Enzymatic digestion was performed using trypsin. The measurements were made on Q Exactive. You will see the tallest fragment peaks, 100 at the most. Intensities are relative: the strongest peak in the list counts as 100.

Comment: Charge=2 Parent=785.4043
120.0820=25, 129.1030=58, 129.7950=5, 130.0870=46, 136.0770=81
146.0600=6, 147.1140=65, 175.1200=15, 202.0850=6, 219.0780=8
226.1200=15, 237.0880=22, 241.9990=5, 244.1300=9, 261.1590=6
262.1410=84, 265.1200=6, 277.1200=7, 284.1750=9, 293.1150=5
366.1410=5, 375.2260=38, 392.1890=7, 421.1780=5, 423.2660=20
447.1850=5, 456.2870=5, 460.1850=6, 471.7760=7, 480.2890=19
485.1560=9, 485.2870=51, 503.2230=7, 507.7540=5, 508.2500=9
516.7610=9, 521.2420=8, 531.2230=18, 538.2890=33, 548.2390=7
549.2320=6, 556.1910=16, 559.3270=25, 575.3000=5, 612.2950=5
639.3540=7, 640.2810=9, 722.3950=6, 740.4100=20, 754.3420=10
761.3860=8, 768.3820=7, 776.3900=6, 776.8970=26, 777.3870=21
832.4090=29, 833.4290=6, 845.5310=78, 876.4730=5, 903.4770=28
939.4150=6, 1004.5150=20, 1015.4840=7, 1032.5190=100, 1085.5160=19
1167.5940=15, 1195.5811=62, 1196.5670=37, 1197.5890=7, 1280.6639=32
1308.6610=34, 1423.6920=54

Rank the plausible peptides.
  RLSQPGTYEYLDK - 0.99

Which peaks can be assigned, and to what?
129.1030: y1-H2O
130.0870: y1-NH3
136.0770: immonium Y
147.1140: y1
226.1200: QP internal
244.1300: y2-H2O
262.1410: y2
265.1200: TY internal
293.1150: YE internal
375.2260: y3
485.2870: b4
507.7540: b9-H2O^2
508.2500: b9-NH3^2
516.7610: b9^2
538.2890: y4
548.2390: PGTYE internal
639.3540: b6
722.3950: b7-H2O
740.4100: b7
776.3900: p-H2O^2
776.8970: p-NH3^2
903.4770: b8
1004.5150: a9
1015.4840: b9-NH3
1032.5190: b9
1085.5160: y9
1195.5811: b10
1196.5670: y10-NH3
1280.6639: a11
1308.6610: b11
1423.6920: b12

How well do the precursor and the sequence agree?
The error is +6.7 ppm, given a calculated m/z of 785.3990.